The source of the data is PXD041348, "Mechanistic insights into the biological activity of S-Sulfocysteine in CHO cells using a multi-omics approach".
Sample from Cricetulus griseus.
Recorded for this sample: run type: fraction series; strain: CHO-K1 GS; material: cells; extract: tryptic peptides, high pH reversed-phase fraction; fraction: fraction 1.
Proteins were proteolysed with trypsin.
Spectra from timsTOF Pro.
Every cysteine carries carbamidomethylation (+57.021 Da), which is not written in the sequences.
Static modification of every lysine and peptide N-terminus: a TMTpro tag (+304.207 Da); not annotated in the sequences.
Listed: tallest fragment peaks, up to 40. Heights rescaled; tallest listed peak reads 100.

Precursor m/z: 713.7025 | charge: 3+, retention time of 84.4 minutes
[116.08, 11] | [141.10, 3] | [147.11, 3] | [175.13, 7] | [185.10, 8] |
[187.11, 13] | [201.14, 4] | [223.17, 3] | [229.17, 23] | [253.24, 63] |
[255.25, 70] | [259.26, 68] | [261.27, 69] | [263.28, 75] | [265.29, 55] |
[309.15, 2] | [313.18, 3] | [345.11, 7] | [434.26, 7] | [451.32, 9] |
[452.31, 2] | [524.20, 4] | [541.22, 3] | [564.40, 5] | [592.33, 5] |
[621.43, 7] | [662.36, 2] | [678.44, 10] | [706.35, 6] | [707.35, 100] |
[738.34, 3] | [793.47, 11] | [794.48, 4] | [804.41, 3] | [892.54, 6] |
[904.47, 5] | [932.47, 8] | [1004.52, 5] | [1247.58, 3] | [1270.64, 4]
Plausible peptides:
- EASDPQAEDVDGGLK 99%
Modified residues: only the fixed ones; Calculated mass: 2138.0988 Da; Error: -6.1 ppm; Explained intensity: 26%; Measured neutral mass: 2138.086 Da
Fragment ions: {"434.26": "b1", "451.32": "y1", "541.22": "internal PQAED", "564.40": "y2", "592.33": "b3", "621.43": "y3", "678.44": "y4", "707.35": "b4", "793.47": "y5", "804.41": "b5", "892.54": "y6", "904.47": "a6", "932.47": "b6", "1247.58": "b9"}